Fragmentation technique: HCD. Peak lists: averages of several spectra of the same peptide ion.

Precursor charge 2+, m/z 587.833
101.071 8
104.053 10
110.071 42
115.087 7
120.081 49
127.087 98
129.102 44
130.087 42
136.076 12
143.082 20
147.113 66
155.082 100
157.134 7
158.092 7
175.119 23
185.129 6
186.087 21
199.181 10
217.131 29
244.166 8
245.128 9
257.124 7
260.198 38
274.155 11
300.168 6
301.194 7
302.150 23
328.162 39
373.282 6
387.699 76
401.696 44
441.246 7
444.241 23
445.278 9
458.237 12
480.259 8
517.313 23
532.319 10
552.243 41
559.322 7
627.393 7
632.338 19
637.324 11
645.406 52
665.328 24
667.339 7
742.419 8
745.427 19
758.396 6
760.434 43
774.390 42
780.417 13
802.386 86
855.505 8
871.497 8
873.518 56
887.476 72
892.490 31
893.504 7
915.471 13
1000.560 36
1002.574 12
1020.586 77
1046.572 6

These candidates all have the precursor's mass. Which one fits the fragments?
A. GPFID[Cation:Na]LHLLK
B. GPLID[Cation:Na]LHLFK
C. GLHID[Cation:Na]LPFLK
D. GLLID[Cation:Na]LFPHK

A, peptide GPFID[Cation:Na]LHLLK. Series b and y, matched ions: 15 for A, 5 for B, 5 for C and 2 for D.

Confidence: high
Annotated peaks: 110.07 immonium H, 120.08 immonium F, 127.09 a(2), 129.10 y(1)-H2O, 130.09 y(1)-NH3, 147.11 y(1), 155.08 b(2), 217.13 int PF-CO, 245.13 int PF, 260.20 y(2), 274.16 a(3), 302.15 b(3), 373.28 y(3), 401.70 b(7)^2, 458.24 b(8)^2, 552.24 b(5), 559.32 y(9)^2, 637.32 a(6), 665.33 b(6), 742.42 y(6)-H2O, 760.43 y(6), 774.39 a(7), 802.39 b(7), 855.51 y(7)-H2O, 873.52 y(7), 887.48 a(8), 915.47 b(8), 1002.57 y(8)-H2O, 1020.59 y(8)